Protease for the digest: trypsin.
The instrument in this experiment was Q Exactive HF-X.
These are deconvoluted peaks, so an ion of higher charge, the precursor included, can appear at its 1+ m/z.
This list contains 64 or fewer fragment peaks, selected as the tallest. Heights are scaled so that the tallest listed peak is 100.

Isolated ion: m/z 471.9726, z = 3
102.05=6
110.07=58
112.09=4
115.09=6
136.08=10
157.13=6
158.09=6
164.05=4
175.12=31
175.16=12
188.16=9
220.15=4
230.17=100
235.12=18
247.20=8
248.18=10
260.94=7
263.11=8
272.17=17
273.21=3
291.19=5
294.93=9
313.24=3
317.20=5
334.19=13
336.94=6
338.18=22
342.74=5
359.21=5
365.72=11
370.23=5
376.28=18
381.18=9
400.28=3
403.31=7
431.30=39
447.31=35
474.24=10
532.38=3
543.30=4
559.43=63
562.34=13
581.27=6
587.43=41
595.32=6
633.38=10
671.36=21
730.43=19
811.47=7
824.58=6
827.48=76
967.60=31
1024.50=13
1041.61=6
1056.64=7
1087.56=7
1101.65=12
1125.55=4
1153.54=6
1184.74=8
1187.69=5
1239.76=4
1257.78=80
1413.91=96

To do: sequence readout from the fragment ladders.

The 3+ precursor ion, m/z 471.9726, has neutral mass 1412.896 Da.

The y ladder begins at 19.018 (water plus a proton) and is read from the C-terminus:
y1 376.28: +357.26 = K(+229.16)
y2 447.31: +71.03 = A
y3 562.34: +115.03 = D
y4 633.38: +71.04 = A
y5 730.43: +97.05 = P
y6 827.48: +97.05 = P
From the final y ion to the whole peptide (MH+): 586.42 = K(+229.16) with the terminal +229.16

From a start of one proton (1.007), the b ions read from the N-terminal end:
b1 587.43: +586.42 = K(+229.16) with the terminal +229.16
b? 967.60: +380.17 = an unread stretch
Delta mass, final b ion to full peptide (MH+ minus water): 428.29 = possibly A + K(+229.16)

The peptide that matches is (tmt)-K(tmt)PPADAK(tmt), with a calculated mass of 1412.896 Da.

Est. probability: 0.99
Fragment assignments:
- 230.17: intact tag
- 1413.91: prec
- 827.48: y6
- 559.43: a1
- 587.43: b1
- 447.31: y2
- 967.60: b5
- 730.43: y5
- 376.28: y1
- 562.34: y3
- 365.72: y5^2
- 633.38: y4
- 381.18: internal PPAD
- 342.74: b2^2